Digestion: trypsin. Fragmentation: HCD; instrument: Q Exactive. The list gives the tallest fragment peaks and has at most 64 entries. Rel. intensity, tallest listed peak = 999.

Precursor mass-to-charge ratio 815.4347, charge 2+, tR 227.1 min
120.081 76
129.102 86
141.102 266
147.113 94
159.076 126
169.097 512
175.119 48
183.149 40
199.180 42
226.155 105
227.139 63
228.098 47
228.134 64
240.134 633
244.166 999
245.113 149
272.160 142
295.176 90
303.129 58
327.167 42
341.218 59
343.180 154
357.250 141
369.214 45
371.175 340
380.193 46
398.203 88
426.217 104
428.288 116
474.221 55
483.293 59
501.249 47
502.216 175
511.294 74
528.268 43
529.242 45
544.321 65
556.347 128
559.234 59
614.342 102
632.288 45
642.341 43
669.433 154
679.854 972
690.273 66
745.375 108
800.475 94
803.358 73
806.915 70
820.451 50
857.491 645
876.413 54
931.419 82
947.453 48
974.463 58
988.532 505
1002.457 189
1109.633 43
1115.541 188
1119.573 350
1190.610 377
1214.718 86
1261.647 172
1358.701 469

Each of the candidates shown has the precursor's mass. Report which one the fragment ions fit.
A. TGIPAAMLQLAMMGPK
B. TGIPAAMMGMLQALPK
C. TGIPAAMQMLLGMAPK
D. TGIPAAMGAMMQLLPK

The answer is B. How many b and y ions match? 13 for A, 17 for B, 13 for C and 14 for D.

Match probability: 99%
Peaks accounted for:
y1 147.113
y2 244.166
y3 357.250
y4 428.288
y5 556.347
y6 669.433
y7 800.475
y8 857.491
y9 988.532
y10 1119.573
y11 1190.610
y12 1261.647
y13 1358.701
y13^2 679.854
b2 159.076
b3 272.160
b4 369.214
y1-18 129.102
y2-18 226.155
y2-17 227.139
a4 341.218
p-17^2 806.915
internal PA-28 141.102
internal PA 169.097
internal PAA 240.134
internal PAAM 371.175
internal PAAMM 502.216
internal PAAMMG 559.234